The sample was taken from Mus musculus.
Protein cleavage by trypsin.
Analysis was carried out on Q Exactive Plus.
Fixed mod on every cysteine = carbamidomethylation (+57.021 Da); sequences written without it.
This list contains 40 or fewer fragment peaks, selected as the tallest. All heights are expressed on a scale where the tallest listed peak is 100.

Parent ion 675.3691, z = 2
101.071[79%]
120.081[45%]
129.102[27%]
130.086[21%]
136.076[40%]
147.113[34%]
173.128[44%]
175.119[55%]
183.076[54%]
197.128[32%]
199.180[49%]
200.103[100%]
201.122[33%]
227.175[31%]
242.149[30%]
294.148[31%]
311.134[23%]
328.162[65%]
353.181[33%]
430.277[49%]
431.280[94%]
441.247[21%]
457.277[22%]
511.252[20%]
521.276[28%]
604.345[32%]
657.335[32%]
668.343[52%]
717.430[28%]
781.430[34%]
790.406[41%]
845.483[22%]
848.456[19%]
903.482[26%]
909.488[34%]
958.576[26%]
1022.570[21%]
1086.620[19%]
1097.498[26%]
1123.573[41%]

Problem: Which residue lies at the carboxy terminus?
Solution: K = lysine.

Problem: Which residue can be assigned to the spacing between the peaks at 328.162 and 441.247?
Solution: Gap 113.085: leucine or isoleucine (L/I), residue mass 113.084.

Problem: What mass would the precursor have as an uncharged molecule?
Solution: Neutral mass: 1348.724 Da; formula: (m/z − 1.00728) × 2.

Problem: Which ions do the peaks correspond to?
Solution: 147.11 y1 +K, 294.15 y2 +M[Oxidation], 521.28 y4 +NL, 668.34 y5 +F, 781.43 y6 +I, 909.49 y7 +Q, 1022.57 y8 +L, 200.10 b2 +AQ, 328.16 b3 +Q, 441.25 b4 +L, 129.10 y1-H2O, 130.09 y1-NH3, 457.28 y4-CH4SO, 604.35 y5-CH4SO, 717.43 y6-CH4SO, 845.48 y7-CH4SO, 958.58 y8-CH4SO, 183.08 b2-NH3, 311.13 b3-NH3, 101.07 Q immonium, 120.08 F immonium

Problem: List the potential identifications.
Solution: AQQLQIFNLM[Oxidation]K (very high)

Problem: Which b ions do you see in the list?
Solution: b2, b3 and b4.